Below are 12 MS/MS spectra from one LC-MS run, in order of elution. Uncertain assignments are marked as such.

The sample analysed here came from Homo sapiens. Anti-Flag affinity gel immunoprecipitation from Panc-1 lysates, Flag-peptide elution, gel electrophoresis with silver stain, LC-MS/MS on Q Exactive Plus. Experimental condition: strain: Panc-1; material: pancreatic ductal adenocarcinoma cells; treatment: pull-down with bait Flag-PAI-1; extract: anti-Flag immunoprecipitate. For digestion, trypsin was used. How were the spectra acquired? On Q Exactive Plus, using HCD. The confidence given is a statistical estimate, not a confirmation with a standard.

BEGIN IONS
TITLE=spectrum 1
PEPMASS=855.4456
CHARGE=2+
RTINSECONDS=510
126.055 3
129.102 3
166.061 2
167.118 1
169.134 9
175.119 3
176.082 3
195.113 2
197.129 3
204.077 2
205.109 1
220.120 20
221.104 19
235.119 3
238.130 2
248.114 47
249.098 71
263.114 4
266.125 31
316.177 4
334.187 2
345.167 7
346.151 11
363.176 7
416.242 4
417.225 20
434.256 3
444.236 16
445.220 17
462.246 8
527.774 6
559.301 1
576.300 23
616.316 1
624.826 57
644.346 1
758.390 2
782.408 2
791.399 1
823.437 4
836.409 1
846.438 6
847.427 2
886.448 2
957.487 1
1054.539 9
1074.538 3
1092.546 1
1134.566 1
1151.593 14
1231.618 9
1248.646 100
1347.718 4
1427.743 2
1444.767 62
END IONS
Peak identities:
* 175.119 = y1 +R
* 644.346 = y5
* 758.390 = y6 +N
* 886.448 = y7 +Q
* 957.487 = y8 +A
* 1054.539 = y9 +P
* 527.774 = y9^2
* 1151.593 = y10 +P
* 576.300 = y10^2
* 1248.646 = y11 +P
* 624.826 = y11^2
* 1347.718 = y12 +V
* 1444.767 = y13 +P
* 266.125 = b2 +QH
* 363.176 = b3 +P
* 462.246 = b4 +V
* 559.301 = b5 +P
* 1134.566 = y10-NH3
* 1231.618 = y11-NH3
* 616.316 = y11-NH3^2
* 1427.743 = y13-NH3
* 248.114 = b2-H2O
* 249.098 = b2-NH3
* 345.167 = b3-H2O
* 346.151 = b3-NH3
* 444.236 = b4-H2O
* 445.220 = b4-NH3
* 238.130 = a2
* 846.438 = prec-H2O^2
* 167.118 = int(PP-CO)
* 169.134 = int(PV-CO)
* 195.113 = int(PP)
* 197.129 = int(PV)
* 235.119 = int(HP)
* 334.187 = int(HPV)
Interpretation: QHPVPPPAQNQNQVR
Est. probability: 99%
Matched intensity: 84%
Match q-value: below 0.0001

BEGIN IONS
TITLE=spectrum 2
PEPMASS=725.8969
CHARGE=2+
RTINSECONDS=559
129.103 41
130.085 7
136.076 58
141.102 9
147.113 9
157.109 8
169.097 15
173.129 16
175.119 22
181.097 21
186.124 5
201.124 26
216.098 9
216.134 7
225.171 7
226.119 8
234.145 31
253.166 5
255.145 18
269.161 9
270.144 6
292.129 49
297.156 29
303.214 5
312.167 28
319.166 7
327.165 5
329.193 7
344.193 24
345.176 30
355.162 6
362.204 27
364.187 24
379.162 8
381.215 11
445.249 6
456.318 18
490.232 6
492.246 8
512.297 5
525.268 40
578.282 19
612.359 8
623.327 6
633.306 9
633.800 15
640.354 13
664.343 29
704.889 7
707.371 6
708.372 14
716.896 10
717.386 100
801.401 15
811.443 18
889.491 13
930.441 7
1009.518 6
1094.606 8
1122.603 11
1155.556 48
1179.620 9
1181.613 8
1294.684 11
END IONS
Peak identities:
* 175.119 = y1 +R
* 329.193 = y3 +GP
* 811.443 = y8
* 1181.613 = y11 +NQQ
* 1294.684 = y12 +L
* 512.297 = b4
* 640.354 = b5 +Q
* 1009.518 = b9
* 1122.603 = b10 +L
* 1179.620 = b11 +G
* 157.109 = y1-H2O
* 255.145 = y2-NH3
* 312.167 = y3-NH3
* 253.166 = b2-NH3
* 623.327 = b5-NH3
* 612.359 = a5
* 1094.606 = a10
* 716.896 = prec-H2O^2
* 717.386 = prec-NH3^2
Interpretation: RLNQQPSQGLGPR
Est. probability: 99%
Matched intensity: 28%
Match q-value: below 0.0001

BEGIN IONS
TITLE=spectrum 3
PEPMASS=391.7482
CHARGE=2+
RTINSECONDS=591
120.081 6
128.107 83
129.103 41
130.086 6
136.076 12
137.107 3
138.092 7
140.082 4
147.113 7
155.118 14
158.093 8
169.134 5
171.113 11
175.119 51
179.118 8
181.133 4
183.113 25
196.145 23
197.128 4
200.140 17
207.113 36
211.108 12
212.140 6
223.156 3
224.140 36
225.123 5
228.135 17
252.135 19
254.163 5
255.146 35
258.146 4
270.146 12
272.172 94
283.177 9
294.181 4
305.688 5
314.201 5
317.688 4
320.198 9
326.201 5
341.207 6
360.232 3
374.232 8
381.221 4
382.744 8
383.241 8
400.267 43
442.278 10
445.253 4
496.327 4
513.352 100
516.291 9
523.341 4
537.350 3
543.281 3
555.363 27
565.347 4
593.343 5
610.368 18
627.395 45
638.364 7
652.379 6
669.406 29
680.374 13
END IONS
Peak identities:
* 175.119 = y1 +R
* 442.278 = y4 +PGL
* 555.363 = y5 +L
* 669.406 = y6 +N
* 228.135 = b2 +LN
* 158.093 = y1-NH3
* 652.379 = y6-NH3
* 211.108 = b2-NH3
* 200.140 = a2
* 382.744 = prec-H2O^2
Interpretation: LNLPGLR
Est. probability: 45%
Lower-ranked matches: LNLPGIR (confidence 45%)

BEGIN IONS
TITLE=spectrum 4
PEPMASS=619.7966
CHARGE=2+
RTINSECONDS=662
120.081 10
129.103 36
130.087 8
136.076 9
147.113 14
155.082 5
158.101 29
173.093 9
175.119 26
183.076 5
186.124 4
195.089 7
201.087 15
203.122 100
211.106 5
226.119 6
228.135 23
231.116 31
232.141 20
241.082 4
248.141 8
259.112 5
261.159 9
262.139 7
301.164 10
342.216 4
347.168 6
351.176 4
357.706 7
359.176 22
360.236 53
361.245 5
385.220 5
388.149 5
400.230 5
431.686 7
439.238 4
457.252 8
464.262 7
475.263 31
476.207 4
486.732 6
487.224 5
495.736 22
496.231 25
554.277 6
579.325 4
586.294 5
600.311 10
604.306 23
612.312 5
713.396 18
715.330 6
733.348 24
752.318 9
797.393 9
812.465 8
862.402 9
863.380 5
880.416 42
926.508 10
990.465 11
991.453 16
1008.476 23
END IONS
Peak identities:
* 147.113 = y1 +K
* 1008.476 = y9
* 554.277 = y10^2 +V
* 231.116 = b2 +MV
* 604.306 = b6
* 733.348 = b7 +E
* 129.103 = y1-H2O
* 130.087 = y1-NH3
* 990.465 = y9-H2O
* 991.453 = y9-NH3
* 495.736 = y9-H2O^2
* 496.231 = y9-NH3^2
* 586.294 = b6-H2O
* 203.122 = a2
Interpretation: MVGTKSEAQC[Carbamidomethyl]K
Est. probability: 98%
Matched intensity: 39%
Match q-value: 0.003
Further peaks fit a co-eluting peptide: EALNVINTHTK/2 at m/z 620.34, with b2 201.087, y3 385.220, y5 600.311, y6 713.396, y7 812.465, y8 926.508

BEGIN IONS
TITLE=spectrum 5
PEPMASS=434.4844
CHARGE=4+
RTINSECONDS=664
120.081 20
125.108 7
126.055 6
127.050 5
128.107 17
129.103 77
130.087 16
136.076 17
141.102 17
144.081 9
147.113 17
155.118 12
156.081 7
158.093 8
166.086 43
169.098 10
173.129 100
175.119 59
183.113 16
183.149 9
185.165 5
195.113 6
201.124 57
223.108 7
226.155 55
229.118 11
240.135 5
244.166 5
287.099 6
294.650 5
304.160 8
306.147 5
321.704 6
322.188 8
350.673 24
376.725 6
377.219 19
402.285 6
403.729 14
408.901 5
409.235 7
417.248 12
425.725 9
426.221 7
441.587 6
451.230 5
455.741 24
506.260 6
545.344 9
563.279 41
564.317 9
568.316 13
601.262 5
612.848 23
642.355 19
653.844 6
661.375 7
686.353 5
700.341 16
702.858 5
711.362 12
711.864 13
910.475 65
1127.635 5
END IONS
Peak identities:
* 175.119 = y1 +R
* 304.160 = y2 +E
* 506.260 = y4 +TT
* 563.279 = y5 +G
* 700.341 = y6 +H
* 350.673 = y6^2
* 910.475 = y8 +PI
* 455.741 = y8^2
* 568.316 = y10^2 +PK
* 653.844 = y12^2 +GN
* 711.362 = y13^2 +D
* 201.124 = b2 +LS
* 158.093 = y1-NH3
* 183.113 = b2-H2O
* 173.129 = a2
* 226.155 = int(PK)
* 229.118 = int(LD)
* 287.099 = int(DGN)
* 711.864 = y13^2 M+1
Interpretation: LSLDGNPKPIHGTTER
Est. probability: 99%
Matched intensity: 51%
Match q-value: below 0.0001

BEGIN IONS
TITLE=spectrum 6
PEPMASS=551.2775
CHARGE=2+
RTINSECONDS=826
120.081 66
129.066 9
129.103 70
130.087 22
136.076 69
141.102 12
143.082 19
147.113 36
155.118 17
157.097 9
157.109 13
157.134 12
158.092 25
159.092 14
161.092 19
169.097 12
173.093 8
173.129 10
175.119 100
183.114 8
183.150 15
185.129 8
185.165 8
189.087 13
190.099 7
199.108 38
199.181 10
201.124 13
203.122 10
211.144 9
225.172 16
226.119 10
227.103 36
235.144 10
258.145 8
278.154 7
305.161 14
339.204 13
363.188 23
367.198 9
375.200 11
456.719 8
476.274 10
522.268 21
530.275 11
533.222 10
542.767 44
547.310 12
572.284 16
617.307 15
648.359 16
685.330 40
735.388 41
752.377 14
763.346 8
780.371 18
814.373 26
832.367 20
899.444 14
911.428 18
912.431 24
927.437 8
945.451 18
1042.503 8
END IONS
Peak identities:
* 175.119 = y1 +R
* 572.284 = y4 +SYF
* 832.367 = y6 +ME
* 945.451 = y7 +I
* 530.275 = b4
* 617.307 = b5 +S
* 780.371 = b6 +Y
* 927.437 = b7 +F
* 157.109 = y1-H2O
* 158.092 = y1-NH3
* 305.161 = y2-NH3
* 763.346 = b6-NH3
* 752.377 = a6
* 899.444 = a7
* 542.767 = prec-NH3^2
* 120.081 = immonium F
* 136.076 = immonium Y
Interpretation: RIMESYFR
Est. probability: 90%
Matched intensity: 38%
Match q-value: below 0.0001

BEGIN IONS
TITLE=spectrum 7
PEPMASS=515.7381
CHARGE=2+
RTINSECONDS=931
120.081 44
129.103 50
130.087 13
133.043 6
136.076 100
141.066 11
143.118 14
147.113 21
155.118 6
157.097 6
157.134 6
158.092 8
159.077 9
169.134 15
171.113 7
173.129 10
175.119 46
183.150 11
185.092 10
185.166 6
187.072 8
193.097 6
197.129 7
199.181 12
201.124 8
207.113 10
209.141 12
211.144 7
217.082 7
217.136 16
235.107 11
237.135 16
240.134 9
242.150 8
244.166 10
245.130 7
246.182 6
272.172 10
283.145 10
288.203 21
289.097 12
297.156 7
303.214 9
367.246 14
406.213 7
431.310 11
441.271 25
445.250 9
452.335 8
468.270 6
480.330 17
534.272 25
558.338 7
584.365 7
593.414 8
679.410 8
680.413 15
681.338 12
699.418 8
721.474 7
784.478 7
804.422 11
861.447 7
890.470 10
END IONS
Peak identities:
* 147.113 = y1 +K
* 246.182 = y2 +V
* 406.213 = y3 +C[Carbamidomethyl]
* 534.272 = y5 +GA
* 681.338 = y6 +F
* 187.072 = b2 +AD
* 129.103 = y1-H2O
* 130.087 = y1-NH3
* 159.077 = a2
* 289.097 = int(GAC[Carbamidomethyl])
* 120.081 = immonium F
* 133.043 = immonium C(cam)
* 136.076 = immonium Y
Interpretation: ADYFGAC[Carbamidomethyl]VK
Est. probability: 99%
Matched intensity: 36%
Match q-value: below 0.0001

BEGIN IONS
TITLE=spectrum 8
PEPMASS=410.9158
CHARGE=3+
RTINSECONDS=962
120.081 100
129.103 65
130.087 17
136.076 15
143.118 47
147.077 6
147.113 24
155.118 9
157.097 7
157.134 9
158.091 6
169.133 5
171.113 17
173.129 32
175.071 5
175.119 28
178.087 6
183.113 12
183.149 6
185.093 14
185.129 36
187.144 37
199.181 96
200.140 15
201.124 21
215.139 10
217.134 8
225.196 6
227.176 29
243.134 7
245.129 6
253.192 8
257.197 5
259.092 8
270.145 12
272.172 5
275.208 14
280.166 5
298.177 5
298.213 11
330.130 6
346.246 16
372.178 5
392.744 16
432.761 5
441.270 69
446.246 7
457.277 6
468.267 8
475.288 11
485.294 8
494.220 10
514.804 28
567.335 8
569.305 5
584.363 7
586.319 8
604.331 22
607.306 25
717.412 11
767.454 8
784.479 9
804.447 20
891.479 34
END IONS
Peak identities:
* 147.113 = y1 +K
* 717.412 = y7
* 804.447 = y8 +S
* 227.176 = b2 +LI
* 129.103 = y1-H2O
* 130.087 = y1-NH3
* 199.181 = a2
Interpretation: LIVTSATLDAVK
Est. probability: 90%
Matched intensity: 23%
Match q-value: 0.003

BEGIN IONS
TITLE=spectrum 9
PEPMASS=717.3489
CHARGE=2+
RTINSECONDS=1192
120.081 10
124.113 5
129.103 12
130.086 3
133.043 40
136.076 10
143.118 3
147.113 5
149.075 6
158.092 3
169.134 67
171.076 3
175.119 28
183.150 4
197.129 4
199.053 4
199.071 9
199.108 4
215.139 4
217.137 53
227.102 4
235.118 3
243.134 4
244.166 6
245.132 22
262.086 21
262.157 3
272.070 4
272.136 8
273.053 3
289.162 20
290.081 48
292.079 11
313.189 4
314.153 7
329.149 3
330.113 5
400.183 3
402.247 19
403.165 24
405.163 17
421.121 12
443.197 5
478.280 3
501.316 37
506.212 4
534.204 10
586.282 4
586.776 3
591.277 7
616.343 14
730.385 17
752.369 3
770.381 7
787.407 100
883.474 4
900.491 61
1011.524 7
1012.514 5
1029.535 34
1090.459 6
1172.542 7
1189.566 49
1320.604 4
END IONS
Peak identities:
* 175.119 = y1 +R
* 289.162 = y2 +N
* 402.247 = y3 +I
* 501.316 = y4 +V
* 616.343 = y5 +D
* 730.385 = y6 +N
* 787.407 = y7 +G
* 900.491 = y8 +L
* 1029.535 = y9 +E
* 1189.566 = y10 +C[Carbamidomethyl]
* 1320.604 = y11 +M
* 245.132 = b2 +LM
* 405.163 = b3 +C[Carbamidomethyl]
* 534.204 = b4 +E
* 158.092 = y1-NH3
* 272.136 = y2-NH3
* 770.381 = y7-NH3
* 1011.524 = y9-H2O
* 1012.514 = y9-NH3
* 1172.542 = y10-NH3
* 586.282 = y10-H2O^2
* 586.776 = y10-NH3^2
* 217.137 = a2
* 506.212 = a4
* 215.139 = int(EL-CO)
* 243.134 = int(EL)
* 262.086 = int(C[Carbamidomethyl]E-CO)
* 272.070 = int(C[Carbamidomethyl]E-H2O)
* 290.081 = int(C[Carbamidomethyl]E)
* 292.079 = int(MC[Carbamidomethyl])
* 329.149 = int(NDV)
* 400.183 = int(LGND)
* 403.165 = int(C[Carbamidomethyl]EL)
* 421.121 = int(MC[Carbamidomethyl]E)
* 133.043 = immonium C(cam)
Interpretation: LMC[Carbamidomethyl]ELGNDVINR
Est. probability: 99%
Matched intensity: 77%
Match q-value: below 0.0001

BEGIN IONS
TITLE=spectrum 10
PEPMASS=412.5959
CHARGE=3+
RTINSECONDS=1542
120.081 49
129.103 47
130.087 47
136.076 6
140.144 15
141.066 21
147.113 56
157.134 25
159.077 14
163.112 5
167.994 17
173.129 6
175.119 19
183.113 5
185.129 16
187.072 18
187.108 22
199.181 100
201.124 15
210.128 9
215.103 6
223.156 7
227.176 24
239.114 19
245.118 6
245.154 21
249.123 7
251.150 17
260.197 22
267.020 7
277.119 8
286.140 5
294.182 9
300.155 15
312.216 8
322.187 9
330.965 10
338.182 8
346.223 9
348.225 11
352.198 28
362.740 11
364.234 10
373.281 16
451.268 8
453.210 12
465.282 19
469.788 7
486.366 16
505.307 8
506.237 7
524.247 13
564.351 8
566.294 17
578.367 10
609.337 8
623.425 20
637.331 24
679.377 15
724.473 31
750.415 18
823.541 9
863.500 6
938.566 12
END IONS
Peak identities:
* 147.113 = y1 +K
* 260.197 = y2 +L
* 373.281 = y3 +L
* 486.366 = y4 +L
* 623.425 = y5 +H
* 312.216 = y5^2
* 724.473 = y6 +T
* 362.740 = y6^2
* 823.541 = y7 +V
* 938.566 = y8 +D
* 469.788 = y8^2
* 505.307 = y9^2 +A
* 227.176 = b2 +LL
* 750.415 = b7
* 863.500 = b8 +L
* 129.103 = y1-H2O
* 130.087 = y1-NH3
* 199.181 = a2
* 286.140 = int(ADV)
* 300.155 = int(LAD)
* 338.182 = int(VTH)
* 352.198 = int(THL)
* 364.234 = int(HLL)
* 451.268 = int(VTHL)
* 453.210 = int(DVTH)
* 465.282 = int(THLL)
Interpretation: LLADVTHLLLK
Est. probability: 99%
Matched intensity: 53%
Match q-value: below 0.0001

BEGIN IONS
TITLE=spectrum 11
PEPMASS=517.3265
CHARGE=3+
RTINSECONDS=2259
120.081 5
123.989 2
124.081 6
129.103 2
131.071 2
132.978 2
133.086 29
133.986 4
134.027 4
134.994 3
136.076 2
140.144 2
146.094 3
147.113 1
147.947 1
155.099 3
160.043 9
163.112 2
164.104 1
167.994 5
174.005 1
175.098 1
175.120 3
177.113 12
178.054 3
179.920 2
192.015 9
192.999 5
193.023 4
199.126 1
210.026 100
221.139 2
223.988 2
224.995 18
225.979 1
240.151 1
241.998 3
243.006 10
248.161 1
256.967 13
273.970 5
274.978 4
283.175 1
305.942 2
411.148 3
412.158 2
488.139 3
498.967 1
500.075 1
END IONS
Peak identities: no ion series assigned
Interpretation: none found

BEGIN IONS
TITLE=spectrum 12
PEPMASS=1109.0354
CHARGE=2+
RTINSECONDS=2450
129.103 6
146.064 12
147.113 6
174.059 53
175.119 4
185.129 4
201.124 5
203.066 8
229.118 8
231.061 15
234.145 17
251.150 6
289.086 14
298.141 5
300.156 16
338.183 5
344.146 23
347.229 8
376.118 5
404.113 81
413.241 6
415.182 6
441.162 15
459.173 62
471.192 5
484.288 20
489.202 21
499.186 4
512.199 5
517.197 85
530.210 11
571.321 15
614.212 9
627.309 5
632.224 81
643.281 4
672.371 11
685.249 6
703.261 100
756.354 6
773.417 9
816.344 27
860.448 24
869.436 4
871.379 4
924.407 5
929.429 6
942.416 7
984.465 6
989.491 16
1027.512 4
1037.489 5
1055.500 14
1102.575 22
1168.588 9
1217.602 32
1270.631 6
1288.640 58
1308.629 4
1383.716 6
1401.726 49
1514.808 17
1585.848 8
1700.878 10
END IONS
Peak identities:
* 147.113 = y1 +K
* 234.145 = y2 +S
* 347.229 = y3 +I
* 484.288 = y4 +H
* 571.321 = y5 +S
* 672.371 = y6 +T
* 773.417 = y7 +T
* 860.448 = y8 +S
* 989.491 = y9 +E
* 1102.575 = y10 +L
* 1217.602 = y11 +D
* 1288.640 = y12 +A
* 1401.726 = y13 +L
* 1514.808 = y14 +L
* 1585.848 = y15 +A
* 1700.878 = y16 +D
* 174.059 = b1 +[Acetyl]-M
* 289.086 = b2 +D
* 404.113 = b3 +D
* 517.197 = b4 +L
* 632.224 = b5 +D
* 703.261 = b6 +A
* 816.344 = b7 +L
* 929.429 = b8 +L
* 129.103 = y1-H2O
* 1270.631 = y12-H2O
* 1383.716 = y13-H2O
* 499.186 = b4-H2O
* 614.212 = b5-H2O
* 685.249 = b6-H2O
* 146.064 = a1
* 376.118 = a3
* 489.202 = a4
* 185.129 = int(AL)
* 201.124 = int(IS)
* 203.066 = int(DD-CO)
* 229.118 = int(DL)
* 231.061 = int(DD)
* 251.150 = int(HI)
* 300.156 = int(LDA)
* 338.183 = int(SHI)
* 344.146 = int(DDL)
* 413.241 = int(LDAL)
* 415.182 = int(DLDA)
* 459.173 = int(DDLD)
Interpretation: [Acetyl]-MDDLDALLADLESTTSHISK
Est. probability: 99%
Matched intensity: 89%
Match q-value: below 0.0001